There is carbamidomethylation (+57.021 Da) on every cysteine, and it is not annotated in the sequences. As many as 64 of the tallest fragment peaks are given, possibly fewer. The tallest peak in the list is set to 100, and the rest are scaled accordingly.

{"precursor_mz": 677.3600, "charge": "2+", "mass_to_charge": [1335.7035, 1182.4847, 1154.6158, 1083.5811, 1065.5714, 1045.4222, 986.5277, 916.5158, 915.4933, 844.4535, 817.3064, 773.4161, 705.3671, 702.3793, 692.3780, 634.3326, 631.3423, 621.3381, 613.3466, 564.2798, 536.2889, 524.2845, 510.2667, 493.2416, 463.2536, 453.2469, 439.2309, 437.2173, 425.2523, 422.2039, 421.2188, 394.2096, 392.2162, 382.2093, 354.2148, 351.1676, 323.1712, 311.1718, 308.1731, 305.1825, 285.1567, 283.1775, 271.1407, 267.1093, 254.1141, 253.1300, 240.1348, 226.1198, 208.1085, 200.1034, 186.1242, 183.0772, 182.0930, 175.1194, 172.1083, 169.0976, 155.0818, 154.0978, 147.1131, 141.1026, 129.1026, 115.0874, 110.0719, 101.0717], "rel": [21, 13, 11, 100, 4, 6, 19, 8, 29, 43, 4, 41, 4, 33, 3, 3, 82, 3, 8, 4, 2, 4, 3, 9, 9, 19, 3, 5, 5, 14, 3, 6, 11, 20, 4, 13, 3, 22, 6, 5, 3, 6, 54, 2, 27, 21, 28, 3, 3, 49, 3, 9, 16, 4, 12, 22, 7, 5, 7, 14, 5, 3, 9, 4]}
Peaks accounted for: 147.11 -> y_1, 305.18 -> y_3, 392.22 -> y_4, 463.25 -> y_5, 631.34 -> y_7, 702.38 -> y_8, 773.42 -> y_9, 844.45 -> y_10, 915.49 -> y_11, 986.53 -> y_12, 1083.58 -> y_13, 1154.62 -> y_14, 200.10 -> b_2, 271.14 -> b_3, 439.23 -> b_5, 510.27 -> b_6, 129.10 -> y_1-H2O, 1065.57 -> y_13-H2O, 182.09 -> b_2-H2O, 183.08 -> b_2-NH3, 253.13 -> b_3-H2O, 254.11 -> b_3-NH3, 351.17 -> b_4-NH3, 421.22 -> b_5-H2O, 422.20 -> b_5-NH3, 493.24 -> b_6-NH3, 564.28 -> b_7-NH3, 634.33 -> b_8-H2O, 705.37 -> b_9-H2O, 101.07 -> a_1, 172.11 -> a_2, 141.10 -> AP-CO internal, 169.10 -> AP internal, 240.13 -> AAP internal, 285.16 -> AAAA internal, 311.17 -> AAPA internal, 382.21 -> PAAAA internal, 453.25 -> PAAAAA internal
Putative IDs:
1) QAAPAAAAAPAASGTK: high, 99%
Modifications: none | Monoisotopic mass: 1352.7048 Da | Explained intensity: 84% | Backbone bonds with an ion: 12 of 15 | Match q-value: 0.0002 | Measured neutral mass: 1352.705 Da | Stretches of unproven order: Q1-A2, P10-A11, G14-T15

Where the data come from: The sample analysed here came from Streptomyces rimosus subsp. rimosus. Sample conditions: material: cells. The digesting enzyme was trypsin. Run on Q Exactive HF. Where isotope peaks gave a fragment's charge, it was converted to its singly charged m/z.